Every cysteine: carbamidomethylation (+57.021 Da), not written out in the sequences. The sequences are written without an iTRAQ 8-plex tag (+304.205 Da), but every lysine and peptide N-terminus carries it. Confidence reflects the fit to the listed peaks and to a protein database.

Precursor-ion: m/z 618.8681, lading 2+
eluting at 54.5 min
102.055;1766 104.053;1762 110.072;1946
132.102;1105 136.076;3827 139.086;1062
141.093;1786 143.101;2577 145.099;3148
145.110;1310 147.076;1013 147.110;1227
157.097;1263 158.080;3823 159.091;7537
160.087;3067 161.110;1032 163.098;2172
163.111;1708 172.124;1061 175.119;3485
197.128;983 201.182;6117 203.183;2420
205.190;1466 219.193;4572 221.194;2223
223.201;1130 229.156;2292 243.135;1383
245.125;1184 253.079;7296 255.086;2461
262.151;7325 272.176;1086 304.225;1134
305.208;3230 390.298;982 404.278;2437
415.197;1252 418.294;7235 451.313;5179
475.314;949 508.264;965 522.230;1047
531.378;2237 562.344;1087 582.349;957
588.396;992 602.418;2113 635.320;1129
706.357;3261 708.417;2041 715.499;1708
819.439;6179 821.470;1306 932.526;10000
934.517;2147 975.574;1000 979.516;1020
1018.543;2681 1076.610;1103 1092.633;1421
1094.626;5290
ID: LLAIMESR
Match confidence: very high, 99%
Chemical formula: C47[13C]7H97N14[15N]O15S | Calculated monoisotopic mass: 1235.7214 Da | Precursor error: +0.2 ppm | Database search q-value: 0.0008 | Protein: Inositol 1,4,5-trisphosphate receptor (C7M84_004665, A0A3R7M9L5) | Residues: 716-723 | Organism: Penaeus vannamei | Neutral mass: 1235.722 Da | Specificity: one end was not made by the enzyme | Order taken from the database: M5-E6
Identified fragments:
m/z 262.15: y2
m/z 418.29: b1
m/z 819.44: y7
m/z 175.12: y1
m/z 706.36: y6
m/z 531.38: b2
m/z 602.42: b3
m/z 102.06: imm E
m/z 104.05: imm M
m/z 715.50: b4
m/z 245.13: y2-NH3
m/z 635.32: y5
m/z 522.23: y4
m/z 975.57: b6
m/z 390.30: a1

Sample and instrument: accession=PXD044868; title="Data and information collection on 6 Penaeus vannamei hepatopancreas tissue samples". The origin of the sample is Penaeus vannamei. Sample conditions: material: hepatopancreas; treatment: white spot syndrome virus infection; time: 12 h post infection. Cleavage enzyme: trypsin. Tandem mass spectra were obtained on Q Exactive HF.